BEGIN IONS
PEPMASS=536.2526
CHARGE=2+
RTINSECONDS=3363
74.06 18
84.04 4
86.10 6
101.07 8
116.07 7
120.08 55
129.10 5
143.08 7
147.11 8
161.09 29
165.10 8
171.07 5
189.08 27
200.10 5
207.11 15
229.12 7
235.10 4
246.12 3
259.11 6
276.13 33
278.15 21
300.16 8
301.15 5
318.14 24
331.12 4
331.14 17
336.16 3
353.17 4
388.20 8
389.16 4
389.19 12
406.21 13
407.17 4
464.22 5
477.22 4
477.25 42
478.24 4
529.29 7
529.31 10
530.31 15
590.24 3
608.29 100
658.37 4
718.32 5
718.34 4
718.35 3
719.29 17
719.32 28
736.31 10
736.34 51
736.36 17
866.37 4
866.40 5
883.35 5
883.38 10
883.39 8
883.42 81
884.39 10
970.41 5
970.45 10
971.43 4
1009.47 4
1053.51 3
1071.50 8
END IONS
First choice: TSFQMAQMK
Reliability: firm, 99%
Could also be: nothing close
Precursor error: +1.6 ppm | Explained intensity: 72% | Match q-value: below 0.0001 | From protein: Aspartate carbamoyltransferase catalytic subunit (pyrB, A5VHS1) | Residues: 59-67 | Organism: Limosilactobacillus reuteri | Neutral mass: 1070.491 Da
Annotated peaks: y1 +K = 147.11; y2 +M = 278.15; y3 +Q = 406.21; y4 +A = 477.25; y5 +M = 608.29; y6 +Q = 736.34; y7 +F = 883.42; y8 +S = 970.45; b2 +TS = 189.08; b3 +F = 336.16; b4 +Q = 464.22; y1-H2O = 129.10; y3-H2O = 388.20; y3-NH3 = 389.19; y6-NH3 = 719.32; y7-NH3 = 866.40; y8-NH3++ = 477.22; b2-H2O = 171.07; b3-H2O = 318.14; a1 = 74.06; a2 = 161.09; prec = 1071.50; internal FQ = 276.13; internal QMA = 331.14; internal FQM = 407.17; Q-NH3 immonium = 84.04; Q immonium = 101.07; F immonium = 120.08

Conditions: Sample details: organism: Lactobacillus reuteri; strain: ATCC 23272; material: cell pellet; time: 60 h growth; medium: MRS broth, anaerobic. Protein digestion was performed with trypsin. The instrument used was TripleTOF 5600.